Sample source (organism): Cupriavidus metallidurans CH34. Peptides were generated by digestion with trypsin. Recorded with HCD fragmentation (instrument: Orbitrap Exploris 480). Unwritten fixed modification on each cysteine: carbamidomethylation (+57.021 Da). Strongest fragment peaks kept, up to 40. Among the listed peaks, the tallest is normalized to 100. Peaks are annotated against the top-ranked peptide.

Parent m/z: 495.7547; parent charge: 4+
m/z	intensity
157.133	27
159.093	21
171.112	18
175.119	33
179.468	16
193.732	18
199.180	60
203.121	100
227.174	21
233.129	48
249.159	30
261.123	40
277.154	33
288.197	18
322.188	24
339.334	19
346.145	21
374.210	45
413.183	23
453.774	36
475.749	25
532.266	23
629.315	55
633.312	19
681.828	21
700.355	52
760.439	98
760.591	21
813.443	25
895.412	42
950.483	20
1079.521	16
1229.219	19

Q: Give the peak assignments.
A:
159.093 → immonium W
175.119 → y1
199.180 → internal LI-CO
227.174 → internal LI
233.129 → a2
249.159 → internal YL-CO
261.123 → b2
277.154 → internal YL
322.188 → internal HIA
374.210 → b3
413.183 → internal PWE
475.749 → y8^2
532.266 → y4
629.315 → y5
633.312 → y10^2
681.828 → y11^2
700.355 → y6
813.443 → y7
950.483 → y8
1079.521 → y9

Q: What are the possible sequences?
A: PYLIMPWEHIAPGYHR, 0.99

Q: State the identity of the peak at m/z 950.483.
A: m/z 950.483 is y8: the last 8 residues (HIAPGYHR), charge 1+.